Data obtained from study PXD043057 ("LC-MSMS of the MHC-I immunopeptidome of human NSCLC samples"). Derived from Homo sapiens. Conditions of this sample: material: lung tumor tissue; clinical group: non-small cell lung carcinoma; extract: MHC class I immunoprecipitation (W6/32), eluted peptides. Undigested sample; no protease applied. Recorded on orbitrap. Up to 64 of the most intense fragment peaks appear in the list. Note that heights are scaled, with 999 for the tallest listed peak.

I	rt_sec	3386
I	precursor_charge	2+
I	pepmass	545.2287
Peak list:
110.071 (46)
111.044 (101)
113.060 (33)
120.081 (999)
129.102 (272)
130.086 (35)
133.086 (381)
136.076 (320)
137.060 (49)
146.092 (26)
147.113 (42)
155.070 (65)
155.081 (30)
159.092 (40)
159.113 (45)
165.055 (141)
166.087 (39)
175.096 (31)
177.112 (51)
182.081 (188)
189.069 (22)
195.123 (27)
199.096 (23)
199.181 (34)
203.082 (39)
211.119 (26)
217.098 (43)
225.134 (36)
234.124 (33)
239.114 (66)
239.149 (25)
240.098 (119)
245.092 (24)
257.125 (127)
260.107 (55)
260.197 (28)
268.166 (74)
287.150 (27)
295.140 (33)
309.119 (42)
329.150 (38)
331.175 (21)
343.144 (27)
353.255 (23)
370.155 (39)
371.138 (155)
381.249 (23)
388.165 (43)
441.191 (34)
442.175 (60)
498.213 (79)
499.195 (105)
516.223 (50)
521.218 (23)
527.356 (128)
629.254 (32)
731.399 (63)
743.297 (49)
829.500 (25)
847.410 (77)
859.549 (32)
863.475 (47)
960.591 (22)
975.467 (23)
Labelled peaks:
| m/z | ion |
|---|---|
| 120.081 | imm(F) |
| 136.076 | imm(Y) |
| 182.081 | y1 |
| 371.138 | b3-NH3 |
| 257.125 | b2 |
| 240.098 | b2-NH3 |
| 499.195 | b5-NH3 |
| 498.213 | b5-H2O |
| 239.114 | b2-H2O |
| 442.175 | b4-NH3 |
| 260.107 | int(QM) |
| 516.223 | b5 |
| 743.297 | b7-H2O |
| 388.165 | b3 |
| 370.155 | b3-H2O |
| 329.150 | y2 |
| 441.191 | b4-H2O |
| 629.254 | b6-H2O |
| 189.069 | int(GM) |
Call: QQMAGMNFY
Posterior probability: 99%
Mods: none | Chemical formula: C47H68N12O14S2 | Calculated monoisotopic mass: 1088.4419 Da | Precursor error: +0.8 ppm | Share of listed intensity explained: 51% | Cleavages seen: 5 of 8 | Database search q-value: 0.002 | Protein match: Stromal membrane-associated protein 2 (SMAP2, Q8WU79) | Position in protein: 391-399 | Neutral mass: 1088.443 Da